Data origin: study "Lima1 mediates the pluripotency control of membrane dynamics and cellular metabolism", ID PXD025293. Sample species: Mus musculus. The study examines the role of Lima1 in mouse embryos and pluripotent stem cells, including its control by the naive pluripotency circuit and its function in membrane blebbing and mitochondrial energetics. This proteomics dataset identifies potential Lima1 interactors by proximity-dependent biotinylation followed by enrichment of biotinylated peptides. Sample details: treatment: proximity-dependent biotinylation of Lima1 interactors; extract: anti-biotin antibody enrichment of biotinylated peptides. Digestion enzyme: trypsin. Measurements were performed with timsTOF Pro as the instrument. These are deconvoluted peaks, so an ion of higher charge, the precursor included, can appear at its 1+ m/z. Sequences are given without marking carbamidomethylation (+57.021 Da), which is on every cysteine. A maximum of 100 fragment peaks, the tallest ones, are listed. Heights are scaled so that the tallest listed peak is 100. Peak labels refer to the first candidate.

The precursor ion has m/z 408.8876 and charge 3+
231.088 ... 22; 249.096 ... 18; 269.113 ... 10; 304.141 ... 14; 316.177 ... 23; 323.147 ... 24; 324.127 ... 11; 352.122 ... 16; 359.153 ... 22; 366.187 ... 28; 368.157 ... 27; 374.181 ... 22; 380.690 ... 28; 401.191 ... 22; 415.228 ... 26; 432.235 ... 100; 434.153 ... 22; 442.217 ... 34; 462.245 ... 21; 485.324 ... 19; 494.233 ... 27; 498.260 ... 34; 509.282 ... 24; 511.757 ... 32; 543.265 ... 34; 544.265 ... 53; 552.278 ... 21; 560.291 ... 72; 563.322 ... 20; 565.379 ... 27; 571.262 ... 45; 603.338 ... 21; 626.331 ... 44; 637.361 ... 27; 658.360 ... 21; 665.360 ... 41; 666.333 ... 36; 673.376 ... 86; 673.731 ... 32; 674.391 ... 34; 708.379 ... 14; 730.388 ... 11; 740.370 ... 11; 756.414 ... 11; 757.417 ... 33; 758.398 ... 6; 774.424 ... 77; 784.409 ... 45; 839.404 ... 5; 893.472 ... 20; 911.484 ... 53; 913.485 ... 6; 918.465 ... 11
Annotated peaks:
- y(3), 432.235
- y(4), 560.291
- y(5), 673.376
- y(6), 774.424
- y(7), 911.484
- b(5), 552.278
- b(6), 665.360
- y(4)-NH3, 543.265
- y(6)-H2O, 756.414
- y(7)-H2O, 893.472
- y(8)-H2O++, 511.757
- a(6), 637.361
- internal EHT, 368.157
What it could be:
1) AIEHTLQWAR - medium
2) AIEHTIQWAR - very low
I/L variants: identical fragment masses.
Neutral mass: 1223.641 Da